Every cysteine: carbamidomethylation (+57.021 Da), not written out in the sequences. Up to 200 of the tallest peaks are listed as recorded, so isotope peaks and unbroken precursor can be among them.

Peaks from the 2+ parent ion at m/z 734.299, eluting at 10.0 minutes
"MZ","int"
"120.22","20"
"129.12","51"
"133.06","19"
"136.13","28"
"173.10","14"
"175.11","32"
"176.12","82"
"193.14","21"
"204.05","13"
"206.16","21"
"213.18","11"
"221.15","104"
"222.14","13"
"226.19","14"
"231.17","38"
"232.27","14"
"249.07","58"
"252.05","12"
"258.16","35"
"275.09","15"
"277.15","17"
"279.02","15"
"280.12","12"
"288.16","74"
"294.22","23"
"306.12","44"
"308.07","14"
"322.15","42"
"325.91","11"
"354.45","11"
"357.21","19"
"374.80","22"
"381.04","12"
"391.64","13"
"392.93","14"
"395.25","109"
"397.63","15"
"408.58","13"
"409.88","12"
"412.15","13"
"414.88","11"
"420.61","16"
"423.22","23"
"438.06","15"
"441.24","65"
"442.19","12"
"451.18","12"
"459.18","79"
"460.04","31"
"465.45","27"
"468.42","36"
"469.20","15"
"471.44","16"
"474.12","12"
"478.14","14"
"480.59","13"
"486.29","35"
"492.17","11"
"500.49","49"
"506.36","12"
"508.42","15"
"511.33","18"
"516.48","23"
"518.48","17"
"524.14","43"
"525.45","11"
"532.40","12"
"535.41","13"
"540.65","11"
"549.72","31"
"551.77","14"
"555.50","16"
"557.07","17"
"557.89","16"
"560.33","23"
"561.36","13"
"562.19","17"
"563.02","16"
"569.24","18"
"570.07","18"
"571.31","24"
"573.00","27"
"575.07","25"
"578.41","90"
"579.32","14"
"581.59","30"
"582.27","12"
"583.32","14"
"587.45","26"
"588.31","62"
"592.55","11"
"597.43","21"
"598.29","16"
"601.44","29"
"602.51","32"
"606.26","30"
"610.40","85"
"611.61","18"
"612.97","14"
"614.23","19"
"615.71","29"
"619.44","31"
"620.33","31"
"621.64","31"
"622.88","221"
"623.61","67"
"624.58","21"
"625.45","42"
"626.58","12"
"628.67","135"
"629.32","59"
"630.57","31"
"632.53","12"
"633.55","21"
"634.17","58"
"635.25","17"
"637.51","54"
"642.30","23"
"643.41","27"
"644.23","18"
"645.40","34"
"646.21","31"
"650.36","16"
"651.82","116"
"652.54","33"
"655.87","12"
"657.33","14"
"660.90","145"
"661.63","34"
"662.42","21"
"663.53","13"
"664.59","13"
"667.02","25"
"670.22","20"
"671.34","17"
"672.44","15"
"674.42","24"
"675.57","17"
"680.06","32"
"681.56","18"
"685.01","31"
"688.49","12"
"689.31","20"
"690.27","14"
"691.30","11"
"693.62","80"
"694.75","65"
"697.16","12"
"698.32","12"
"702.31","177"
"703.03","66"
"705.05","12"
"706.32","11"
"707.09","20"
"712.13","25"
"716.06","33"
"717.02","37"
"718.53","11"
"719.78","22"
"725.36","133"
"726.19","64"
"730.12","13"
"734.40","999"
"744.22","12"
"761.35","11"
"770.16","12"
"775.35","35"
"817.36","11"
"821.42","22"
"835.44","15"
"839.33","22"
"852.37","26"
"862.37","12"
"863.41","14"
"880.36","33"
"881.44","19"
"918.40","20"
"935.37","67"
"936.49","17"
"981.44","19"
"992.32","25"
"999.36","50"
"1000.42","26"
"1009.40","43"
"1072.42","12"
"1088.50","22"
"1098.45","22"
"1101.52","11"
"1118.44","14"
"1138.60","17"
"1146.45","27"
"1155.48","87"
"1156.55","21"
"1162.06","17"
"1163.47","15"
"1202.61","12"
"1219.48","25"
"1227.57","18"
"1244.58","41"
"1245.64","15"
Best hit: FTGYCNHEHRM[Oxidation] (almost certain, 99%)
Mods: oxidation on M11; Elemental formula: C61H86N20O19S2; Theoretical neutral mass: 1466.5820 Da; Explained intensity: 19%; Bonds covered: 8 of 10; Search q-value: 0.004; Protein match: Beta-hexosaminidase subunit beta (HEXB, Q29548); Organism: Sus scrofa; Cleavage: one end was not made by the enzyme; Order not shown by the fragments: N6-H7, R10-M11
Annotation:
m/z 322.15: y2+
m/z 459.18: y3+
m/z 588.31: y4+
m/z 839.33: y6+
m/z 999.36: y7+
m/z 1219.48: y9+
m/z 610.40: y9++
m/z 660.90: y10++
m/z 249.07: b2+
m/z 306.12: b3+
m/z 629.32: b5+
m/z 880.36: b7+
m/z 1009.40: b8+
m/z 1146.45: b9+
m/z 571.31: y4-NH3+
m/z 231.17: b2-H2O+
m/z 288.16: b3-H2O+
m/z 451.18: b4-H2O+
m/z 862.37: b7-H2O+
m/z 863.41: b7-NH3+
m/z 992.32: b8-NH3+
m/z 221.15: a2+
m/z 651.82: b10++ or y10-H2O++
m/z 136.13: Y immonium
m/z 460.04: y3+ M+1
m/z 881.44: b7+ M+1
m/z 1000.42: y7+ M+1

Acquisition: Species: Sus scrofa domesticus. Enzymatic digestion was performed using trypsin. Fragmentation by HCD. Fragment m/z values are accurate only to about 0.5.